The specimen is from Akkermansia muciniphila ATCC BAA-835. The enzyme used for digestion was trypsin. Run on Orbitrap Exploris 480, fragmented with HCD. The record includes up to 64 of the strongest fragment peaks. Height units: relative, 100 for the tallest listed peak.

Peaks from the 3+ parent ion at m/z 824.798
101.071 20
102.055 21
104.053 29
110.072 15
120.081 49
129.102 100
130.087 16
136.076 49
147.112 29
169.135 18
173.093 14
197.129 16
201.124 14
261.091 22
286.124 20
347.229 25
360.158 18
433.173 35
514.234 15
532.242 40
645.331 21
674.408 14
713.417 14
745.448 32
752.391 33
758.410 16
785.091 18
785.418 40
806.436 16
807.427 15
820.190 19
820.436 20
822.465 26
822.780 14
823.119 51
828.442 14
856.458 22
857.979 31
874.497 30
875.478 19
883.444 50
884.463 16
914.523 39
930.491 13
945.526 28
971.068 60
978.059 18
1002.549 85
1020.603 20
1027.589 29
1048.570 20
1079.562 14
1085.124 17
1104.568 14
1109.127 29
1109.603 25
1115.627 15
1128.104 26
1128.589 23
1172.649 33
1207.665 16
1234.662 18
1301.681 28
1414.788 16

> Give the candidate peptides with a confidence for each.
ATMEVILATKIEGLGAEADLVTVK
Confidence in the match: probable
Alternative assignments: none

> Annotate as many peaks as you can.
- y1-18, 129.102
- y10, 1002.549
- y19(2+), 971.068
- b5, 532.242
- y18(2+), 914.523
- b4, 433.173
- y12, 1172.649
- y7, 745.448
- y17(2+), 857.979
- y8, 874.497
- M immonium, 104.053
- y1, 147.112
- y13, 1301.681
- y9, 945.526
- y16(2+), 822.465
- y3, 347.229
- int. ME, 261.091
- b6, 645.331
- E immonium, 102.055
- b3-18, 286.124
- y20(2+), 1020.603
- int. MEV, 360.158
- y21(2+), 1085.124
- y1-17, 130.087
- b7, 758.410
- y14, 1414.788
- b5-18, 514.234
- y11, 1115.627
- int. VT, 201.124
- y6, 674.408
- b2, 173.093
- b9, 930.491

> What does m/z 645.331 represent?
Ion: b6. m/z: 645.331. Corresponds to the first 6 residues (ATMEVI), charge 1+.

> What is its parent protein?
Large ribosomal subunit protein bL9 (rplI, B2URE5), residues 2 to 25.

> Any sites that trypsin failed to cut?
Yes: after K10 (1 in all).

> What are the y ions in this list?
y1, y3, y6, y7, y8, y9, y10, y11, y12, y13, y14, y16, y17, y18, y19, y20 and y21.